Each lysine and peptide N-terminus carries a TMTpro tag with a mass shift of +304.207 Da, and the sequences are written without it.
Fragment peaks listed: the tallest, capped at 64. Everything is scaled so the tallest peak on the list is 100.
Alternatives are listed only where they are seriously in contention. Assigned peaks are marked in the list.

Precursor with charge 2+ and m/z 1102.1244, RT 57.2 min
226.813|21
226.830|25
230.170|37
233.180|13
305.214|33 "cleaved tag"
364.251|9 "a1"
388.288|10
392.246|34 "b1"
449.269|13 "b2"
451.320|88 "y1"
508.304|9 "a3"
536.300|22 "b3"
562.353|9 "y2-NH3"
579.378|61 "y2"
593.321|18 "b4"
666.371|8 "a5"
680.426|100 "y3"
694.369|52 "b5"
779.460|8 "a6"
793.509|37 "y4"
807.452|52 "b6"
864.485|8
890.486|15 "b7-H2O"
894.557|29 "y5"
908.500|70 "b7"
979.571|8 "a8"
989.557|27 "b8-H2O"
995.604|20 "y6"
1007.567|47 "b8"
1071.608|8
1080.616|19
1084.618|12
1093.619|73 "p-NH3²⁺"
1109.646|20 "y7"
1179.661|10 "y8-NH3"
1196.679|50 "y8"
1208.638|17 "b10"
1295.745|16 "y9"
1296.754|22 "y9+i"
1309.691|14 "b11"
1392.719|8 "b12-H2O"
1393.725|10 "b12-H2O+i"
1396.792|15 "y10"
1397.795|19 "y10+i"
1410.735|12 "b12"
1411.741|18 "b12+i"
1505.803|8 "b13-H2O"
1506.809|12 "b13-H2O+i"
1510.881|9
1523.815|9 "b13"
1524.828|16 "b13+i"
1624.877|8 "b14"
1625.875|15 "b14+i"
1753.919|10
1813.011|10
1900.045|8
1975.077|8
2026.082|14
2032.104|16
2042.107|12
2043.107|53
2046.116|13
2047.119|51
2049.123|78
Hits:
* SGSGTLTVSNTTLTQK 99%
Mods: only the fixed ones
Formula: C81[13C]14H165N21[15N]4O33
Monoisotopic mass: 2202.2353 Da
Precursor mass error: -0.5 ppm
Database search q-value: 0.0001
Measured neutral mass: 2202.234 Da
Stretches of unproven order: none

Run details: Digestion: trypsin. Instrument of acquisition: Orbitrap Fusion Lumos.